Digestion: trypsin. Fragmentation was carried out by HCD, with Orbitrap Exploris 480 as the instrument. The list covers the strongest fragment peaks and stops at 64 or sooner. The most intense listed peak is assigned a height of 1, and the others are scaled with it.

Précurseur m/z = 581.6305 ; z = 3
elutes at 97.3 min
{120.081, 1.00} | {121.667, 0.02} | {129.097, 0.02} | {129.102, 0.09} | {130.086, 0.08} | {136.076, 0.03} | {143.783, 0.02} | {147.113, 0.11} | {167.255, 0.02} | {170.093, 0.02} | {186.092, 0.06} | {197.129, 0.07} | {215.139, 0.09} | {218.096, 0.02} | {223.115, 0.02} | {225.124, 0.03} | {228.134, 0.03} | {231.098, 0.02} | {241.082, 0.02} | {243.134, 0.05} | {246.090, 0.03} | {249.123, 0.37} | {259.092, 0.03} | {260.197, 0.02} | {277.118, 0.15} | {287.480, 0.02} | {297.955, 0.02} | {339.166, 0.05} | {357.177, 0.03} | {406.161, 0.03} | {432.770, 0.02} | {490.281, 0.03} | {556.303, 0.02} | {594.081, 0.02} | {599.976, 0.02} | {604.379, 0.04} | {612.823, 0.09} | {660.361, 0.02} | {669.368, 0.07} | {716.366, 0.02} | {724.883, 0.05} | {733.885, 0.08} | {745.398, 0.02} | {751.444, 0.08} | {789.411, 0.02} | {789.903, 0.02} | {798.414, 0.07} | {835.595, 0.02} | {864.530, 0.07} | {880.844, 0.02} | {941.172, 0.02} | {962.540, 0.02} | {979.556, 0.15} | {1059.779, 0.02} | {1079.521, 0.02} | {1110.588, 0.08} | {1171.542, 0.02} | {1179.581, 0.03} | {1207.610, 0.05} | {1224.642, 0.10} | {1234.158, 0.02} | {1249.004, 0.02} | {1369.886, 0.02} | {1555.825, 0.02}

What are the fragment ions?
mz,ion
120.081,Imm-F
129.102,y1-H2O
130.086,y1-NH3
147.113,y1
197.129,int. TL-H2O
215.139,int. TL
218.096,int. NM-CO
225.124,int. EL-H2O
228.134,int. LN
231.098,int. EE-CO
241.082,int. EE-H2O
243.134,int. EL
246.090,int. NM
249.123,a2
259.092,int. EE
260.197,y2
277.118,b2
339.166,int. ELN-H2O
357.177,int. ELN
406.161,b3
432.770,y7++
490.281,y8++
604.379,y5
612.823,y10++
660.361,y11-H2O++
669.368,y11++
724.883,y12-H2O++
733.885,y12++
751.444,y6
789.411,y13-H2O++
789.903,y13-NH3++
798.414,y13++
864.530,y7
962.540,y8-NH3
979.556,y8
1110.588,y9
1207.610,y10-NH3
1224.642,y10

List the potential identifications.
{"FEELNMDLFRSTLK": "high, 99%"}

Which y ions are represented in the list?
y1, y2, y5, y6, y7, y8, y9, y10, y11, y12 and y13.

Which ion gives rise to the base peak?
Assignment for m/z 120.081: Imm-F, i.e. the immonium ion of phenylalanine.

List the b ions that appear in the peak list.
b2 and b3.